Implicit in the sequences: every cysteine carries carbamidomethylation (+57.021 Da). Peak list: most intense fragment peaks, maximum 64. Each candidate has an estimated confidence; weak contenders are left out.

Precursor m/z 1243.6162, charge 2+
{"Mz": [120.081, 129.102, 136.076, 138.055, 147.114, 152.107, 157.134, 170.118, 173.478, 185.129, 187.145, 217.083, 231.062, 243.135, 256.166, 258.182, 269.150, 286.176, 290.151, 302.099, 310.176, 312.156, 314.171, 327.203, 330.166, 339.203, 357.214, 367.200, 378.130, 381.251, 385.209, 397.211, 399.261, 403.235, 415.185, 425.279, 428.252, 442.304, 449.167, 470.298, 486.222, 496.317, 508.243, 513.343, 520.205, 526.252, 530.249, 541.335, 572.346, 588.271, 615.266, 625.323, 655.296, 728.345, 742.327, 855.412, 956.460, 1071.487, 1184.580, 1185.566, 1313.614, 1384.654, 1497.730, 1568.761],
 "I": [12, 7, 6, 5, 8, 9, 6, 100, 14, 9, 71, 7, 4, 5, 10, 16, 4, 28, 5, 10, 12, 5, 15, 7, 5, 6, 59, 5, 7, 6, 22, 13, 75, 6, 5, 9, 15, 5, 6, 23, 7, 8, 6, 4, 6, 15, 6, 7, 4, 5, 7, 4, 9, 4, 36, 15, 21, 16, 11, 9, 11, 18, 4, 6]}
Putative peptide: LAK[+86.0368]AAFDDAIAELDTLSEESYK [good, 90%]
Calculated monoisotopic mass: 2485.2112 Da; Precursor mass error: +2.7 ppm; Cleavages seen: 18 of 21; Organism: Mus musculus; Precursor neutral mass: 2485.218 Da
What each peak is:
* 120.081 = imm. F
* 129.102 = y(1)-18
* 136.076 = imm. Y
* 147.114 = y(1)
* 157.134 = a(2)
* 185.129 = b(2)
* 256.166 = int AIA
* 290.151 = int AAF
* 302.099 = int DDA
* 310.176 = y(2)
* 312.156 = int LDT-18
* 314.171 = int IAE
* 330.166 = int LDT
* 357.214 = int AK[+86.0368]A
* 378.130 = int FDD
* 381.251 = b(3)-18
* 385.209 = int AIAE
* 397.211 = y(3)
* 399.261 = b(3)
* 415.185 = int DDAI
* 428.252 = int AK[+86.0368]AA
* 442.304 = a(4)
* 449.167 = int AFDD
* 470.298 = b(4)
* 508.243 = y(4)-18
* 513.343 = a(5)
* 526.252 = y(4)
* 541.335 = b(5)
* 655.296 = y(5)
* 742.327 = y(6)
* 855.412 = y(7)
* 956.460 = y(8)
* 1071.487 = y(9)
* 1184.580 = y(10)
* 1313.614 = y(11)
* 1384.654 = y(12)
* 1497.730 = y(13)
* 1568.761 = y(14)

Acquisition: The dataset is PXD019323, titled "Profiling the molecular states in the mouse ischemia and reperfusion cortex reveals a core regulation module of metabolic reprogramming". Species of origin: Mus musculus. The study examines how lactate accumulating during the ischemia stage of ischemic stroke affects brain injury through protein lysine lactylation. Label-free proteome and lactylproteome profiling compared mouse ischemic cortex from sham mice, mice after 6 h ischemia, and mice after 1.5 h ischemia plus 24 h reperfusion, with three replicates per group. The protein sample was treated with trypsin for digestion. Fragmentation by HCD; spectra measured on Q Exactive Plus.